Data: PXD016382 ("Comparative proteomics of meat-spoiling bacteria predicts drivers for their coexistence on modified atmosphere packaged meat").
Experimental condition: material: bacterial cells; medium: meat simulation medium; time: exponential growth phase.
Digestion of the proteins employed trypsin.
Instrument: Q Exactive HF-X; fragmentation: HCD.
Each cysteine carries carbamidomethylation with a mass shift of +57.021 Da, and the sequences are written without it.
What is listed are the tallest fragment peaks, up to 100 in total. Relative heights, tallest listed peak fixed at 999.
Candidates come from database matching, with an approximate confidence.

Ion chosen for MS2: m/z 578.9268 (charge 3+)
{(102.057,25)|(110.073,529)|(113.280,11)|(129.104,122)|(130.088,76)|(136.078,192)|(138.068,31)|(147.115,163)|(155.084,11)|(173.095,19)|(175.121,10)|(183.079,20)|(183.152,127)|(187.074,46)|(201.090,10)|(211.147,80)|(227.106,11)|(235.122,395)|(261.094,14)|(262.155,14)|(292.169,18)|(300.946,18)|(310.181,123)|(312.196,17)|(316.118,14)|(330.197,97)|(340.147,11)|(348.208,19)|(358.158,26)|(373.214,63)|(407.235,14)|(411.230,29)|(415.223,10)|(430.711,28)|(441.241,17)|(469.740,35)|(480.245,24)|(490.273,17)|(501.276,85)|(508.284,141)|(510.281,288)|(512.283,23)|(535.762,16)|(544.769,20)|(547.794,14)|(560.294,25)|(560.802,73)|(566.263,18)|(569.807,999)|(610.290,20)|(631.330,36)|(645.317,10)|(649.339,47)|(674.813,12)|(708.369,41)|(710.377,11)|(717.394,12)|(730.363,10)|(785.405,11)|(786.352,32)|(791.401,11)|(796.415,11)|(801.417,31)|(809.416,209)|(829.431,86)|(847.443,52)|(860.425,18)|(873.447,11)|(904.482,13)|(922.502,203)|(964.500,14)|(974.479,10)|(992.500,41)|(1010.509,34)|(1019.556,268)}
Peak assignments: y1 = 175.121; y2 = 262.155; y5 = 645.317; y7 2+ = 430.711; y8 2+ = 480.245; y9 2+ = 544.769; y10 2+ = 610.290; y11 2+ = 674.813; b2 = 201.090; y7-CH4SO = 796.415; y9-H2O 2+ = 535.762; b2-H2O = 183.079; a1 = 102.057; a2 = 173.095; imm H = 110.073
Proposed peptide: EAGEEMEVSQM[Oxidation]HVSR (highly likely, 90%)
Formula: C68H111N21O28S2
Calculated monoisotopic mass: 1733.7349 Da
Precursor mass error: +13.6 ppm
Intensity explained: 14%
Bonds covered: 9 of 14
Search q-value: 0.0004
Source protein: RNA polymerase sigma factor SigB (sigB, A0A1D2KBV1)
Organism: Brochothrix thermosphacta
Stretches of unproven order: E1-A2, G3-E4, S9-Q10, M11-V13
Apparently also in the isolation window: HPLTEAPTYK, 2+, precursor 578.81. Ions: y1 = 147.115; b2 = 235.122; y2 = 310.181; b3 = 348.208; y3 = 411.230; y4 = 508.284; b6 = 649.339; y6 = 708.369; y7 = 809.416; b8 = 847.443; y8 = 922.502; b9 = 1010.509; y9 = 1019.556